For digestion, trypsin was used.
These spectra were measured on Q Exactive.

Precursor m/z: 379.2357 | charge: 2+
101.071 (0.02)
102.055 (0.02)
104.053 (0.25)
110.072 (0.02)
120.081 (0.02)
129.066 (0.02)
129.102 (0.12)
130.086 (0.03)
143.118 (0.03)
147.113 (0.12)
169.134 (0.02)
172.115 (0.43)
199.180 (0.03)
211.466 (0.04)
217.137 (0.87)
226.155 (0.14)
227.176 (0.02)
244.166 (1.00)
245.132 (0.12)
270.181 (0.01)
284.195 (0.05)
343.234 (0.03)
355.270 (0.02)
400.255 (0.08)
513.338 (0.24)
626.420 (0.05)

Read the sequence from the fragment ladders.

The precursor's neutral mass is 756.457 Da, given m/z 379.2357 and charge 2+.

Starting from water plus a proton (19.018), the y series reads from the C-terminus:
y1 147.113: +128.095 = K
y2 244.166: +97.053 = P
y3 343.234: +99.068 = V
y4 400.255: +57.021 = G
y5 513.338: +113.083 = L/I
y6 626.420: +113.082 = L/I
Intact peptide (MH+) less the final y ion: 131.04 = M

The match is the peptide MIIGVPK. Its calculated mass is 756.457 Da. Note that the steps do not separate L from I.

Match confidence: very high, 99%
Assignments:
ion	m/z
imm(M)	104.053
y1-H2O	129.102
y1-NH3	130.086
y1	147.113
internal II-CO	199.180
a2	217.137
y2-H2O	226.155
internal II	227.176
y2	244.166
b2	245.132
internal IGV	270.181
internal IIG	284.195
y3	343.234
y4	400.255
y5	513.338
y6	626.420